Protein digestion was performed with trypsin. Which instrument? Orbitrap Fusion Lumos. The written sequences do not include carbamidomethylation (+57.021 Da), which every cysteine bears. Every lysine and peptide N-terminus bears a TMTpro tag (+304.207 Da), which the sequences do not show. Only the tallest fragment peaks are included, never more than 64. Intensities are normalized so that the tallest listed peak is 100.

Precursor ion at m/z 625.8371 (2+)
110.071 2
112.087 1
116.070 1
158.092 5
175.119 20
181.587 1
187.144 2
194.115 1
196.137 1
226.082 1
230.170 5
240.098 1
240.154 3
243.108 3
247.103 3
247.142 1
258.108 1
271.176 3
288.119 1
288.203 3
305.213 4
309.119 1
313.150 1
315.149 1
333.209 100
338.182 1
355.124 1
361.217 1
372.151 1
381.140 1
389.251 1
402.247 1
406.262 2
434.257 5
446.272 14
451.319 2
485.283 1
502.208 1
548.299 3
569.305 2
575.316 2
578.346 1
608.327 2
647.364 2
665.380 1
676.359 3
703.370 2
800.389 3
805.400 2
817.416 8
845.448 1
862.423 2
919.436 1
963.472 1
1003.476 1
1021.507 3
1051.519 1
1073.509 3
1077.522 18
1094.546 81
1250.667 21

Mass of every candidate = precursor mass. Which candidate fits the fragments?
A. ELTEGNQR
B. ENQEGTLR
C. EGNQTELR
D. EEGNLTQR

The answer is B, ENQEGTLR. Matched ions (b and y): 3 for A, 13 for B, 5 for C and 3 for D.

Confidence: 99%
Ions assigned: 1250.667 = precursor; 175.119 = y(1); 446.272 = y(4); 817.416 = y(7); 434.257 = b(1); 158.092 = y(1)-NH3; 305.213 = tag ion; 800.389 = y(7)-NH3; 271.176 = y(2)-NH3; 676.359 = b(3); 548.299 = b(2); 288.203 = y(2); 805.400 = b(4); 406.262 = a(1); 575.316 = y(5); 862.423 = b(5); 703.370 = y(6); 372.151 = internal NQE; 389.251 = y(3); 963.472 = b(6); 112.087 = imm. R-NH3; 288.119 = internal EGT